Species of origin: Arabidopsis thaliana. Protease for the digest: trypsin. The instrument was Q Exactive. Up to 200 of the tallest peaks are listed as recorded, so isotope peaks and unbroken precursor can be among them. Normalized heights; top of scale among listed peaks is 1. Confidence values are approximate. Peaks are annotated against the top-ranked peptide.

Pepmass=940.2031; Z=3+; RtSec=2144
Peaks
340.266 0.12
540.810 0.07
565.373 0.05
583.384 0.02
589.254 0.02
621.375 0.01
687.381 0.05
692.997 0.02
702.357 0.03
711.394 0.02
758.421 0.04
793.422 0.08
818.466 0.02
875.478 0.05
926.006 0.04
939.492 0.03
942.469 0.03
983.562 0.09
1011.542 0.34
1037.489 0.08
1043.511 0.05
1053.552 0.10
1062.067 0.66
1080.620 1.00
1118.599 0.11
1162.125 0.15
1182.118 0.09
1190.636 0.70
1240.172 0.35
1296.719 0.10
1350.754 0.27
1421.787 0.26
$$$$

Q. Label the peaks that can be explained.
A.
| m/z | ion |
|---|---|
| 687.381 | y6+ |
| 758.421 | y7+ +A |
| 983.562 | y9+ +PK |
| 1080.620 | y10+ +P |
| 540.810 | y10++ |
| 1350.754 | y13+ +GNV |
| 1421.787 | y14+ +A |
| 711.394 | y14++ |
| 818.466 | y16++ +TL |
| 875.478 | y17++ +N |
| 926.006 | y18++ +T |
| 1011.542 | y20++ +GN |
| 1062.067 | y21++ +T |
| 1118.599 | y22++ +I |
| 1162.125 | y23++ +S |
| 1190.636 | y24++ +G |
| 1240.172 | y25++ +V |
| 1296.719 | y26++ +I |
| 583.384 | b6+ |
| 1053.552 | y21-NH3++ |
| 1182.118 | y24-NH3++ |
| 565.373 | b6-H2O+ |
| 621.375 | int. PPKANL |

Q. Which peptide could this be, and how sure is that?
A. LIIVGSITGNTNTLAGNVPPKANLGDLR
Estimated confidence: 0.99

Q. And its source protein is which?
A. Protochlorophyllide reductase A, chloroplastic (PORA, Q42536), residues 227 to 254; it is shared, with other genes numbering 3.

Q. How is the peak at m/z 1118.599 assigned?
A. m/z 1118.599 is due to y22++, that is, the last 22 residues (ITGNTNTLAGNVPPKANLGDLR), charge 2+.

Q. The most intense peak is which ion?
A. The peak at m/z 1080.620 is y10+: the last 10 residues (PPKANLGDLR), charge 1+.

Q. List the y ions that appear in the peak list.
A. y6, y7, y9, y10, y13, y14, y16, y17, y18, y20, y21, y22, y23, y24, y25 and y26.